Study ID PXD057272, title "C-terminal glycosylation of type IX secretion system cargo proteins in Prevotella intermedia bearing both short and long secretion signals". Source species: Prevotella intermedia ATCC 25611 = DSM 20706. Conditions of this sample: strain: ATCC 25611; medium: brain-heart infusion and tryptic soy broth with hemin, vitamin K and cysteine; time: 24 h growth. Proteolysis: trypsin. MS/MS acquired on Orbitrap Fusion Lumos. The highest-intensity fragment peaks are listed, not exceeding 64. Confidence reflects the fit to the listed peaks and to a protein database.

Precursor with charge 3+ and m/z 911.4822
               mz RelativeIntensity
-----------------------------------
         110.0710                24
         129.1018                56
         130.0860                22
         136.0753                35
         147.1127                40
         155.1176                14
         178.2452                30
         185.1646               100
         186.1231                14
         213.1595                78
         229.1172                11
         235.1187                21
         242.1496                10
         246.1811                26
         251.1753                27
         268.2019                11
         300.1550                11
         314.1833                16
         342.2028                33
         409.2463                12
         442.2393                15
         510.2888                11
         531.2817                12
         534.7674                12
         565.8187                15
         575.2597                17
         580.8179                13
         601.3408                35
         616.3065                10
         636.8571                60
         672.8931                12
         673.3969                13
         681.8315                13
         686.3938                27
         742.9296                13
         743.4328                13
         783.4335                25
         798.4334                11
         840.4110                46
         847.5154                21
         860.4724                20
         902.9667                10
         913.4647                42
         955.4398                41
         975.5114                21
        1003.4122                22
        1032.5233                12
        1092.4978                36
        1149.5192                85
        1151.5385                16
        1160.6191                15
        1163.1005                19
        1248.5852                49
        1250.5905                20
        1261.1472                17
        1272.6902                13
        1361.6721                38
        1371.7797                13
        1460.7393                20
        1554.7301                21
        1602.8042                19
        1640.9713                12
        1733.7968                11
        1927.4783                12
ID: IVEAGGKQPHLAAVLVGHDGGSETYVK - high, 99%
Mods: none
Calculated mass: 2731.4293 Da
Matched intensity: 72%
From protein: Bifunctional protein FolD (folD, A0A0S3UI34)
Location: 26-52
Order taken from the database: I1-V2, G5-Q8, P9-L11, G20-E23
Interpreted peaks: 110.0710 (imm(H)); 129.1018 (y1-18); 130.0860 (y1-17); 136.0753 (imm(Y)); 147.1127 (y1); 185.1646 (a2); 186.1231 (internal-GK); 213.1595 (b2); 229.1172 (internal-VE); 235.1187 (internal-PH); 242.1496 (internal-AAV); 246.1811 (y2); 300.1550 (internal-VEA); 314.1833 (internal-GKQ); 342.2028 (b3); 409.2463 (y3); 510.2888 (y4); 565.8187 (b11^2+); 575.2597 (y11^2+); 601.3408 (b12^2+); 636.8571 (b13^2+); 686.3938 (b14^2+); 742.9296 (b15^2+); 743.4328 (b15^2+ isotope); 783.4335 (b8); 840.4110 (y8); 955.4398 (y9); 975.5114 (y19^2+); 1092.4978 (y10); 1149.5192 (y11); 1160.6191 (y23^2+); 1248.5852 (y12); 1272.6902 (b13); 1361.6721 (y13); 1371.7797 (b14); 1460.7393 (y14); 1602.8042 (y16); 1640.9713 (b17)